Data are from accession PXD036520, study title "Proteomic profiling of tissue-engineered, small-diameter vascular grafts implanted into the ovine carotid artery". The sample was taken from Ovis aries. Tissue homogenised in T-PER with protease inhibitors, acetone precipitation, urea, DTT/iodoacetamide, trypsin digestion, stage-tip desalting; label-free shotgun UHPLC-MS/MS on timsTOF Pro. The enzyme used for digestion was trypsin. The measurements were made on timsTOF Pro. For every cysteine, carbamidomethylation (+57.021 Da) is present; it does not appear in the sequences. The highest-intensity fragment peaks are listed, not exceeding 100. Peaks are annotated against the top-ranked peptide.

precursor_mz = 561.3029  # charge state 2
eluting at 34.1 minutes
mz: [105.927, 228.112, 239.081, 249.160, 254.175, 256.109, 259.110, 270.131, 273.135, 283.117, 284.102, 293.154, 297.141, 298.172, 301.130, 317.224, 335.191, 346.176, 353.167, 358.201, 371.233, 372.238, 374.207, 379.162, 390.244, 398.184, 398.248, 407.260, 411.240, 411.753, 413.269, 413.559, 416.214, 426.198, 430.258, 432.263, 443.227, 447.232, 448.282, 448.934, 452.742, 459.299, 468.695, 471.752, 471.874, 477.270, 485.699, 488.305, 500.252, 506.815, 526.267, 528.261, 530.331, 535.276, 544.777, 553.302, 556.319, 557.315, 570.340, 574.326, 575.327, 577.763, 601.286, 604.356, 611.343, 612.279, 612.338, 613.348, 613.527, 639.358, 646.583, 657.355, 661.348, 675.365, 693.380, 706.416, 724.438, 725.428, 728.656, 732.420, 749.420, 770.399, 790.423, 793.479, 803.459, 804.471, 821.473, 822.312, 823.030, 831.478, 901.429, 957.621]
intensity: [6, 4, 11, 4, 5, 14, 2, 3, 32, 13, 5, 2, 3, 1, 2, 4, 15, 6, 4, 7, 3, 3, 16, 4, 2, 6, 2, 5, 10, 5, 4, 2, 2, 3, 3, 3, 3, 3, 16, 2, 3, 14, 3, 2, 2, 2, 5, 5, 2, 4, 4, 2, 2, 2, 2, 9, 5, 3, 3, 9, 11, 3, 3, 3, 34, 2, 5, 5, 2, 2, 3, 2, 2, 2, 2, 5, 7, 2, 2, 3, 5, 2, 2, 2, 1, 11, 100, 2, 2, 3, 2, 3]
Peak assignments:
273.14: a2+
283.12: b2-H2O+
284.10: b2-NH3+
301.13: b2+
335.19: y3+
374.21: int(PLY)
398.18: b3+
411.24: y7++
430.26: y4-H2O+
448.28: y4+
477.27: int(LYLS)
574.33: int(PLYLS)
611.34: y5+
706.42: y6-H2O+
724.44: y6+
770.40: b6-NH3+
803.46: y7-H2O+
821.47: y7+
Peptide call: NWPLYLSTK (prob. 0.99)
Molecular formula: C54H80N12O14; Calculated mass: 1120.5917 Da; Share of listed intensity explained: 50%; Bond coverage: 5 of 8; Residues whose order the peaks leave open: N1-W2, S7-K9